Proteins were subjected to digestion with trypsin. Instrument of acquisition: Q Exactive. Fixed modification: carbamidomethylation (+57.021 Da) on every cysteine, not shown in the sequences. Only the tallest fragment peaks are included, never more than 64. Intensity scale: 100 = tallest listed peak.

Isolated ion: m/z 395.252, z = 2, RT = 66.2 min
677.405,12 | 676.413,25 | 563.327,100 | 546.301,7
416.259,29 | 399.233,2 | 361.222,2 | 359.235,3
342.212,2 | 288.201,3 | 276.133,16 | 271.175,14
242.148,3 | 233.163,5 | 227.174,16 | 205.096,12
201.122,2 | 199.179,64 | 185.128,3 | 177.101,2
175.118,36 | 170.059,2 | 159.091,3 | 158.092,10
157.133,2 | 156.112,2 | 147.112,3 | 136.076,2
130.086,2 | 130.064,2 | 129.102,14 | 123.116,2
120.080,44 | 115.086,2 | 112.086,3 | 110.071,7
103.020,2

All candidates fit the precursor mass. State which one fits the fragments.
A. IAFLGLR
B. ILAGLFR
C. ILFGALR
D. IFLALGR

Candidate C. Per candidate, the matched b and y ions number 4 for A, 4 for B, 7 for C and 3 for D.

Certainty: 99%
Identified fragments: 175.118 [y1] | 288.201 [y2] | 359.235 [y3] | 416.259 [y4] | 563.327 [y5] | 676.413 [y6] | 227.174 [b2] | 158.092 [y1-NH3] | 271.175 [y2-NH3] | 342.212 [y3-NH3] | 399.233 [y4-NH3] | 546.301 [y5-NH3] | 199.179 [a2] | 157.133 [AL-CO internal] | 177.101 [FG-CO internal] | 185.128 [AL internal] | 205.096 [FG internal] | 242.148 [GAL internal] | 276.133 [FGA internal] | 112.086 [immonium R-NH3] | 120.080 [immonium F]